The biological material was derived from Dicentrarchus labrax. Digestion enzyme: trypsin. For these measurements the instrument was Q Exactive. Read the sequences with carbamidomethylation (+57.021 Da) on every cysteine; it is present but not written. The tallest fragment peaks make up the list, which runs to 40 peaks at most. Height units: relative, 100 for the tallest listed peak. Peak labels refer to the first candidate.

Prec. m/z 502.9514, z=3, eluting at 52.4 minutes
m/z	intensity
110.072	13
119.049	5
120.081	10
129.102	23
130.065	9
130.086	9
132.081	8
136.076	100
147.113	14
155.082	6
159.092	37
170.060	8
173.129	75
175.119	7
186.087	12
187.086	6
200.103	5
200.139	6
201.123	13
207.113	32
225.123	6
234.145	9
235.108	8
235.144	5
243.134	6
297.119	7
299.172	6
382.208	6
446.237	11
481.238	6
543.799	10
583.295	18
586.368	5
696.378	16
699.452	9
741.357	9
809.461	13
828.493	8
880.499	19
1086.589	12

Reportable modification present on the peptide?
Negative.

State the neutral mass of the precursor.
(m/z − 1.00728) × 3 = 1505.832 Da.

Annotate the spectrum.
y1 +K 147.11
y4 +NNA 446.24
y5 +H 583.30
y6 +I 696.38
y7 +L 809.46
y8 +A 880.50
b2 +SL 201.12
y1-H2O 129.10
y1-NH3 130.09
y2-H2O 200.14
b4-H2O 382.21
a2 173.13
internal-ANI 299.17
imm. H 110.07

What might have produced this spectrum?
SLQANIALIHNNAK - 0.99
Apparently also in the isolation window: YAWGSNELRPVSK, 3+, precursor 502.93. Ions: y2 234.15, b2 235.11, y5 586.37, y6 699.45, y7 828.49, y10 1086.59